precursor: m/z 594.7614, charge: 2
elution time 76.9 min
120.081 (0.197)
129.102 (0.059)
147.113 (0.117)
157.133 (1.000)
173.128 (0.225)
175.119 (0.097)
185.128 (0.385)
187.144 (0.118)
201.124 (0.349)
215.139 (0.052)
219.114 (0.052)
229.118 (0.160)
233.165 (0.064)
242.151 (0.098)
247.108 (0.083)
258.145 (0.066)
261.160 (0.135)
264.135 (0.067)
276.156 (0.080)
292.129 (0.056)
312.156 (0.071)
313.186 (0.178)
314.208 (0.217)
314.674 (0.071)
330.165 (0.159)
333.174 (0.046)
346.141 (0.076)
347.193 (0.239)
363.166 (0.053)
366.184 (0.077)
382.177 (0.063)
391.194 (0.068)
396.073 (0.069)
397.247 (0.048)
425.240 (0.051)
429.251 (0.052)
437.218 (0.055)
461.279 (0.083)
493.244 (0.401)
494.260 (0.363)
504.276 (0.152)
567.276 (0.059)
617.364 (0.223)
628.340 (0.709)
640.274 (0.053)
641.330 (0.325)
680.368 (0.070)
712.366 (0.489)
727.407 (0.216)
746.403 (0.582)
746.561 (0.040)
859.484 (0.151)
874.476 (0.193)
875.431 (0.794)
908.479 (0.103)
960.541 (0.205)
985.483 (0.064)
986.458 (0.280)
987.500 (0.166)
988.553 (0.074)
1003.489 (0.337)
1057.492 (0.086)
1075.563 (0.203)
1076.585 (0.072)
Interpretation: MC(+45.99)DIIYAGEK
Confidence in the match: 0.90
Formula: C50H81N11O16S3
Precursor error: +4.8 ppm
Share of listed intensity explained: 6%
Backbone bonds with an ion: 7 of 9
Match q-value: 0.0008
Protein: Enoyl-CoA hydratase, mitochondrial (Echs1, P14604)
Protein positions: 148-157
Taxon: Rattus norvegicus
Measured neutral mass: 1187.508 Da
Matched peaks:
120.081 (0.197) = ?
129.102 (0.059) = y1-18
147.113 (0.117) = y1
157.133 (1.000) = ?
173.128 (0.225) = ?
175.119 (0.097) = ?
185.128 (0.385) = ?
187.144 (0.118) = ?
201.124 (0.349) = ?
215.139 (0.052) = ?
219.114 (0.052) = ?
229.118 (0.160) = ?
233.165 (0.064) = ?
242.151 (0.098) = ?
247.108 (0.083) = ?
258.145 (0.066) = y2-18
261.160 (0.135) = ?
264.135 (0.067) = ?
276.156 (0.080) = y2
292.129 (0.056) = ?
312.156 (0.071) = ?
313.186 (0.178) = ?
314.208 (0.217) = ?
314.674 (0.071) = ?
330.165 (0.159) = ?
333.174 (0.046) = y3
346.141 (0.076) = ?
347.193 (0.239) = ?
363.166 (0.053) = ?
366.184 (0.077) = ?
382.177 (0.063) = ?
391.194 (0.068) = ?
396.073 (0.069) = b3
397.247 (0.048) = ?
425.240 (0.051) = ?
429.251 (0.052) = ?
437.218 (0.055) = ?
461.279 (0.083) = ?
493.244 (0.401) = ?
494.260 (0.363) = ?
504.276 (0.152) = ?
567.276 (0.059) = y5
617.364 (0.223) = ?
628.340 (0.709) = ?
640.274 (0.053) = ?
641.330 (0.325) = ?
680.368 (0.070) = y6
712.366 (0.489) = ?
727.407 (0.216) = ?
746.403 (0.582) = ?
746.561 (0.040) = ?
859.484 (0.151) = ?
874.476 (0.193) = ?
875.431 (0.794) = ?
908.479 (0.103) = y8
960.541 (0.205) = ?
985.483 (0.064) = ?
986.458 (0.280) = ?
987.500 (0.166) = ?
988.553 (0.074) = ?
1003.489 (0.337) = ?
1057.492 (0.086) = ?
1075.563 (0.203) = ?
1076.585 (0.072) = ?
Another precursor seems to contribute: IDTIEIITDR (2+, m/z 594.83): 175.12 y1 | 229.12 b2 | 330.17 b3 | 391.19 y3 | 504.28 y4 | 617.36 y5 | 746.40 y6 | 859.48 y7 | 960.54 y8 | 1075.56 y9

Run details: Sample origin: Rattus norvegicus. The sample: strain: BXH6 recombinant inbred; material: liver; genotype: wild type. The protein sample was treated with trypsin for digestion. The peptide ions were fragmented by HCD; the mass spectrometer was Orbitrap Exploris 480.